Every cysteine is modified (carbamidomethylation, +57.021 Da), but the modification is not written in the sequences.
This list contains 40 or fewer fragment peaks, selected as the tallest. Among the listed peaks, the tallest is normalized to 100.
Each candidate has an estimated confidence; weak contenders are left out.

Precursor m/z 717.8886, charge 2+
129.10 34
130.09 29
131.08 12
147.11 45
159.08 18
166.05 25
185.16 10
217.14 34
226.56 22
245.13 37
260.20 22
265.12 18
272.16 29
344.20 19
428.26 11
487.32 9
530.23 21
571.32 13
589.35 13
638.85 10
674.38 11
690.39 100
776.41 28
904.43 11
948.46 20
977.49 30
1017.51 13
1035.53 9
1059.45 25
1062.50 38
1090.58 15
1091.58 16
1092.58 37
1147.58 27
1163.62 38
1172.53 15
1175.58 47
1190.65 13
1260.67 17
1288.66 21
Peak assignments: y1 +K (147.11), y2 +I (260.20), y4 +NL (487.32), y10 (1092.58), y11 +A (1163.62), y12++ +I (638.85), y13++ +A (674.38), b2 +SA (159.08), b3 +I (272.16), b10 (948.46), b11 +N (1062.50), b12 +L (1175.58), b13 +I (1288.66), y1-H2O (129.10), y1-NH3 (130.09), a2 (131.08), a12 (1147.58), a13 (1260.67)
Top candidate: SAIAGGGRYDNLIK
Confidence in the match: very high
Mods: none
Formula: C62H103N19O20
Share of listed intensity explained: 48%
Cleavages seen: 8 of 13
Species: Fervidobacterium pennivorans
Peptide ends: one end was not made by the enzyme

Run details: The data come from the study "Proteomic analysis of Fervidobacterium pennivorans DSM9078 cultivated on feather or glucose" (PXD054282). The sample comes from Fervidobacterium pennivorans DSM 9078. Digestion protease: trypsin. Acquisition instrument: Orbitrap Exploris 480.